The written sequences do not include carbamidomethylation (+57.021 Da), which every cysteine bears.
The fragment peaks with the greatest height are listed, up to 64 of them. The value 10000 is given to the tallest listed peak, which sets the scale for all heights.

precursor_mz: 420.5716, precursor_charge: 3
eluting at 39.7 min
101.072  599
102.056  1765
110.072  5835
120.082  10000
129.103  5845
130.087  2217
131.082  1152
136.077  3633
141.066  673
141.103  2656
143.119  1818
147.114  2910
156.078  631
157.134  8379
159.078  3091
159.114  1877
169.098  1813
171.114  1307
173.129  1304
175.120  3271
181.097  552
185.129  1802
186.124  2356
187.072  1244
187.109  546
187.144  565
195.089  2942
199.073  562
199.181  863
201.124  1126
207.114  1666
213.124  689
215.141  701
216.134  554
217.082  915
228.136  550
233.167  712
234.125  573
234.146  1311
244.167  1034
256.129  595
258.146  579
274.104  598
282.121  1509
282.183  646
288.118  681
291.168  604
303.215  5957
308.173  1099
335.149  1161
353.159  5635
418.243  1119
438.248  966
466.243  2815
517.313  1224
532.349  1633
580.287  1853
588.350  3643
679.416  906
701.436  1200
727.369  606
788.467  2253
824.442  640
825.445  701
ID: AITGESLAVDKR (99%)
Modified residues: none
Formula: C53H94N16O19
Monoisotopic mass: 1258.6881 Da
Precursor mass error: +3.8 ppm
Explained intensity: 26%
Bonds covered: 8 of 11
Measured neutral mass: 1258.693 Da
Cleavage: one end was not made by the enzyme
Identified fragments: 102.056: Imm-E | 157.134: a(2) | 175.120: y(1) | 185.129: b(2) | 274.104: GES internal | 288.118: TGE internal | 303.215: y(2) | 418.243: y(3) | 517.313: y(4) | 588.350: y(5) | 701.436: y(6) | 788.467: y(7)

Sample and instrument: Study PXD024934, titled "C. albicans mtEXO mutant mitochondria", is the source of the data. In terms of species, the sample is from Candida albicans. Sample details: material: isolated mitochondria; extract: FASP trypsin digest. Proteins were subjected to digestion with trypsin. Which instrument and fragmentation? LTQ Orbitrap Elite and HCD.